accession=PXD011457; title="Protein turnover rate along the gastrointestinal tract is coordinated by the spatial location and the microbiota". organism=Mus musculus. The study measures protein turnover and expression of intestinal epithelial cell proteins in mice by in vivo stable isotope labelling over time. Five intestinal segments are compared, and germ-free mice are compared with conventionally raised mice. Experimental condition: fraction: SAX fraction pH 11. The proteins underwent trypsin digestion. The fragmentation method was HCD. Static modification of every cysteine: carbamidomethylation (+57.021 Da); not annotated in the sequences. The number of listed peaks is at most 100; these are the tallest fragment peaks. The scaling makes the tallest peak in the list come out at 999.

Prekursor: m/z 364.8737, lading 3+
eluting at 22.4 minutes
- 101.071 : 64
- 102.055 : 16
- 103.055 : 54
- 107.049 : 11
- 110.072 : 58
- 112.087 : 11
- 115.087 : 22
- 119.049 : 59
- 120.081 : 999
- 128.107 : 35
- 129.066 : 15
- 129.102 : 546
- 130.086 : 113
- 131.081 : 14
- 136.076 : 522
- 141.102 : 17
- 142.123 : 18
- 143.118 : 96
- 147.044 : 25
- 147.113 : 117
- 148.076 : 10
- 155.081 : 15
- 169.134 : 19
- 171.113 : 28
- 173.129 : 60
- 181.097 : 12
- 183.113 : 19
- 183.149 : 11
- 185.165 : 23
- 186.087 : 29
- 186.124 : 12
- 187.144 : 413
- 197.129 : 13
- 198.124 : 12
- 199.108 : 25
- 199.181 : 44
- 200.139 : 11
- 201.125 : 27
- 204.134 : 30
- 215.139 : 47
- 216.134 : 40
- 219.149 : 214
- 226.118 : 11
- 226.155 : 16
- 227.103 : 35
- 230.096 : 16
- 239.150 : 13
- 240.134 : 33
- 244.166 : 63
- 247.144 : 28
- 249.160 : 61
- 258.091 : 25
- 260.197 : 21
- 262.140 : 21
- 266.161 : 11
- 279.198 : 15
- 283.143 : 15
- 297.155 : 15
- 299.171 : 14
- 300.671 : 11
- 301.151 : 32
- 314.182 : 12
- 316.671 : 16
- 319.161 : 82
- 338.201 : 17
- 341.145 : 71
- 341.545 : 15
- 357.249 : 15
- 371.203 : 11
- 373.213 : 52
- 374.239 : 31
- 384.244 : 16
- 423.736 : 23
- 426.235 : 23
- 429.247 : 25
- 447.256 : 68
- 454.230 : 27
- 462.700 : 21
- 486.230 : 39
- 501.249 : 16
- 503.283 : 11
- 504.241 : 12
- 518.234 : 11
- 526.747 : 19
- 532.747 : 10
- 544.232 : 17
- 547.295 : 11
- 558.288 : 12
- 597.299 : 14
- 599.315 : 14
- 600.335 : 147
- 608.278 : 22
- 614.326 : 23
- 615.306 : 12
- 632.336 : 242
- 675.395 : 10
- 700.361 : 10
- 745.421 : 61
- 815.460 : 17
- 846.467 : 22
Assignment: FVTLGQKGDK
Certainty: confident, 99%
Chemical formula: C49H81N13O15
Precursor mass error: +1.6 ppm
Explained intensity: 50%
Backbone bonds with an ion: 7 of 9
Neutral mass: 1091.599 Da
Stretches of unproven order: F1-V2, G5-Q6
Assigned peaks: 101.071 -> immonium Q; 120.081 -> immonium F; 129.102 -> y1-H2O; 130.086 -> y1-NH3; 147.113 -> y1; 219.149 -> a2; 247.144 -> b2; 262.140 -> y2; 299.171 -> internal LGQ; 301.151 -> y3-H2O; 314.182 -> internal GQK; 316.671 -> y6²⁺; 319.161 -> y3; 371.203 -> internal GQKG; 373.213 -> y7²⁺; 423.736 -> y8²⁺; 429.247 -> y4-H2O; 447.256 -> y4; 558.288 -> y5-NH3; 614.326 -> y6-H2O; 615.306 -> y6-NH3; 632.336 -> y6; 745.421 -> y7; 846.467 -> y8